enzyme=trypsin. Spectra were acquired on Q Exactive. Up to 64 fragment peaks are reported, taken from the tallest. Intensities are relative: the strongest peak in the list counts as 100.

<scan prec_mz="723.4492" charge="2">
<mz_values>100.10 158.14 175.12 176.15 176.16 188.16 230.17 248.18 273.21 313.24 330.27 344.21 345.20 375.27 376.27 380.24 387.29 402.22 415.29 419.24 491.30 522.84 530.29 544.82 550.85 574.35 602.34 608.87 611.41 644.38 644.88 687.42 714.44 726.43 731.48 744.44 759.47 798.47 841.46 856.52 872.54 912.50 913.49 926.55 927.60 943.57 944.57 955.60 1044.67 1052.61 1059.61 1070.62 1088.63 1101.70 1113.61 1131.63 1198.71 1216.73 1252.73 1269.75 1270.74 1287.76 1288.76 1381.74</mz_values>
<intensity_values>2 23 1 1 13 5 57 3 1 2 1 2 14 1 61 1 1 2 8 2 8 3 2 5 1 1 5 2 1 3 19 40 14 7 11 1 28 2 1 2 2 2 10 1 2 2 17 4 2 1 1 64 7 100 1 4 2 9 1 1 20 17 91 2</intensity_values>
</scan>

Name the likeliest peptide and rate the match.
- (tmt)-DGK(tmt)PVDK(tmt) (99%)

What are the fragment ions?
[(1101.70, "y6"), (1070.62, "b6"), (376.27, "y1"), (230.17, "cleaved tag"), (687.42, "y4"), (759.47, "b3"), (714.44, "precursor-H2O²⁺"), (345.20, "b1"), (731.48, "a3"), (491.30, "y2"), (415.29, "internal GK(tmt)"), (955.60, "b5"), (522.84, "y5²⁺"), (927.60, "a5"), (402.22, "b2"), (344.21, "y4²⁺"), (856.52, "b4"), (1044.67, "y5"), (1052.61, "b6-H2O"), (387.29, "internal GK(tmt)-CO"), (611.41, "internal GK(tmt)PV")]

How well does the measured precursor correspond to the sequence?
Error in ppm: -1.4 (calculated m/z 723.4502).